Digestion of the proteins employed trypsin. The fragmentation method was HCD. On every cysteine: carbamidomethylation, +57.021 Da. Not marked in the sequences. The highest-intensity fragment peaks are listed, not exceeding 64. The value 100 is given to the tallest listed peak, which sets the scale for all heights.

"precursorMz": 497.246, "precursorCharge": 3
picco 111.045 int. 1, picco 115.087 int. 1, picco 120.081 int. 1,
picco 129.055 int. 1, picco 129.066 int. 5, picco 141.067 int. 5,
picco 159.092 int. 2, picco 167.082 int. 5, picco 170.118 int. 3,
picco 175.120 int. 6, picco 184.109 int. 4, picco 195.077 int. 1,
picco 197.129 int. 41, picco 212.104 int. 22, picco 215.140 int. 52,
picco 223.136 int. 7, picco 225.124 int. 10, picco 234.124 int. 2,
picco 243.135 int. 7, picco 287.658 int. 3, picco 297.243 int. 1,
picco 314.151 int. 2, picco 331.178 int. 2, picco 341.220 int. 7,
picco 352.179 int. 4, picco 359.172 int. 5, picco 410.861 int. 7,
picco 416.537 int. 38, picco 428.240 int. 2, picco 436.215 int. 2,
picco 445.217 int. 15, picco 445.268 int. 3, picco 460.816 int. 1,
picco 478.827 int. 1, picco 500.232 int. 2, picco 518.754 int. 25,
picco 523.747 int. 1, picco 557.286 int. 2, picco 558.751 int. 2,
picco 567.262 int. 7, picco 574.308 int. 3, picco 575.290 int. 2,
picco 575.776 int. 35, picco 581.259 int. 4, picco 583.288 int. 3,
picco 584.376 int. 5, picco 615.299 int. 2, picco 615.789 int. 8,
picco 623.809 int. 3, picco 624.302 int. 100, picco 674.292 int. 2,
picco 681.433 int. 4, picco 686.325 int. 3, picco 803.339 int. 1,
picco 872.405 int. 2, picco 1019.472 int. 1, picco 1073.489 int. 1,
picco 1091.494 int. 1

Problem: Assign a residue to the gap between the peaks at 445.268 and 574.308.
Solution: Difference 129.040, in line with glutamine (Q) with deamidation (residue mass 129.043).

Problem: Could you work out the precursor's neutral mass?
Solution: Multiplying (m/z − 1.00728) by 3 gives a neutral mass of 1488.716 Da.

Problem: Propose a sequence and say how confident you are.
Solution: ELPNFWEQ[Deamidated]NRR (confidence 0.98)

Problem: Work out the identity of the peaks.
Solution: 175.120 -> y1, 445.268 -> y3, 223.136 -> y3^2, 574.308 -> y4, 287.658 -> y4^2, 352.179 -> y5^2, 445.217 -> y6^2, 518.754 -> y7^2, 575.776 -> y8^2, 624.302 -> y9^2, 416.537 -> y9^3, 243.135 -> b2, 428.240 -> y3-17, 557.286 -> y4-17, 686.325 -> y5-17, 872.405 -> y6-17, 1019.472 -> y7-17, 567.262 -> y8-17^2, 615.299 -> y9-18^2, 615.789 -> y9-17^2, 225.124 -> b2-18, 583.288 -> b5-18, 215.140 -> a2, 184.109 -> internal PN-28, 212.104 -> internal PN, 359.172 -> internal PNF, 674.292 -> internal PNFWE, 803.339 -> internal PNFWEQ[Deamidated], 120.081 -> immonium F, 159.092 -> immonium W